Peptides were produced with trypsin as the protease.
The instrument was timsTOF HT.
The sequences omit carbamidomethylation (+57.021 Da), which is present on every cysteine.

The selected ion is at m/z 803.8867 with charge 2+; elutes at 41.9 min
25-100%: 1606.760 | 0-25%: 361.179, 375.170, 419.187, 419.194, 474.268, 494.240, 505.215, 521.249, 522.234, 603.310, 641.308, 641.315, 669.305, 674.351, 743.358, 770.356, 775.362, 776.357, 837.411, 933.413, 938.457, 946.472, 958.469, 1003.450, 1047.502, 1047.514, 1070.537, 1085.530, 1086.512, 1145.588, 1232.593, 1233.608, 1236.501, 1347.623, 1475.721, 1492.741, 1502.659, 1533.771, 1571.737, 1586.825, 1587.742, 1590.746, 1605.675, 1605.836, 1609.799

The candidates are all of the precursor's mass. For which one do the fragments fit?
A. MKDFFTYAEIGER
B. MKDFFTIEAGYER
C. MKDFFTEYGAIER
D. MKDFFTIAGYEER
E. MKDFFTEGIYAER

MKDFFTYAEIGER, choice A. For the b and y ions, the match counts are 15 for A, 10 for B, 10 for C, 10 for D and 10 for E.

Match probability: 99%
Annotation: 1606.760 [precursor], 938.457 [y8], 1085.530 [y9], 1347.623 [y11], 837.411 [y7], 1475.721 [y12], 674.351 [y6], 375.170 [b3], 669.305 [b5], 603.310 [y5], 522.234 [b4], 494.240 [a4], 770.356 [b6], 474.268 [y4], 1232.593 [y10], 933.413 [b7], 641.315 [a5], 361.179 [y3], 505.215 [b4-NH3]